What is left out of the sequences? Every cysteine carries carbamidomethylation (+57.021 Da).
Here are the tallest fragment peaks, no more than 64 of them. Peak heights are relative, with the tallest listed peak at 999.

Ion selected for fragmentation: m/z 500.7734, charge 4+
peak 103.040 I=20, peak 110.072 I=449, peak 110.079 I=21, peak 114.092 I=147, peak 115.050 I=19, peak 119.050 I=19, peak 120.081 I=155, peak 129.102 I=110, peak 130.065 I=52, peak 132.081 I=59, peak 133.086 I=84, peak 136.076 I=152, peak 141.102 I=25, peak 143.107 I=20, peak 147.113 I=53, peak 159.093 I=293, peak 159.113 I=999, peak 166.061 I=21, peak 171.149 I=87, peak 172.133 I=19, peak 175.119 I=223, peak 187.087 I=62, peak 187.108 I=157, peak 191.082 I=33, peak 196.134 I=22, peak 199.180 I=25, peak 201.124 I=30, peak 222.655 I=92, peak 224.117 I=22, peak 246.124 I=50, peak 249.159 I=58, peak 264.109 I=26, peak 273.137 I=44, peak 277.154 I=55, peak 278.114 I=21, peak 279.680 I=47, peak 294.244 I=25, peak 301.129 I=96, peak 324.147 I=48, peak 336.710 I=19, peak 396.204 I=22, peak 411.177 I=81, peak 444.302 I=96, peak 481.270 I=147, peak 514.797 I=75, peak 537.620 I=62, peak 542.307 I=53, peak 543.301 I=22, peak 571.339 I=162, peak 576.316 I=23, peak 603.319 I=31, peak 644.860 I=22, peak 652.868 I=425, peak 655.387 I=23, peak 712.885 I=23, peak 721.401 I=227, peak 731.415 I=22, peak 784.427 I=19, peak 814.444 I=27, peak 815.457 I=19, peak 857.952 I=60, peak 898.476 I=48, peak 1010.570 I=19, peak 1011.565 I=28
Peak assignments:
imm H	110.072
imm Y	136.076
imm W	159.093
a2+	159.113
y1+	175.119
b2+	187.108
y3++	222.655
internal YL-CO	249.159
internal HY-CO	273.137
internal YL	277.154
internal HY	301.129
internal WH	324.147
y5++	336.710
internal SWH	411.177
y3+	444.302
y11+++	481.270
y8++	514.797
y4-NH3+	542.307
b9++	543.301
y9++	571.339
y10++	652.868
y5-NH3+	655.387
y11-NH3++	712.885
y11++	721.401
y6-NH3+	784.427
y12++	814.444
y13++	857.952
y7-NH3+	898.476
y8-H2O+	1010.570
y8-NH3+	1011.565
Leading candidate: SVVSWHYLINEIDRIR
Match confidence: secure, 99%
Theoretical neutral mass: 1999.0639 Da
Error: +0.3 ppm
Share of listed intensity explained: 74%
Backbone bonds with an ion: 11 of 15
Neutral mass: 1999.064 Da
Stretches of unproven order: S1-V2, N10-E11, I12-D13, R14-I15

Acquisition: The sample material stems from Homo sapiens. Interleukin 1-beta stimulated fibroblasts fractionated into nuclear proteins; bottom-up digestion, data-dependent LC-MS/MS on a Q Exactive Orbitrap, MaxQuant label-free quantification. Enzyme used for proteolysis: trypsin. Fragmentation technique: HCD.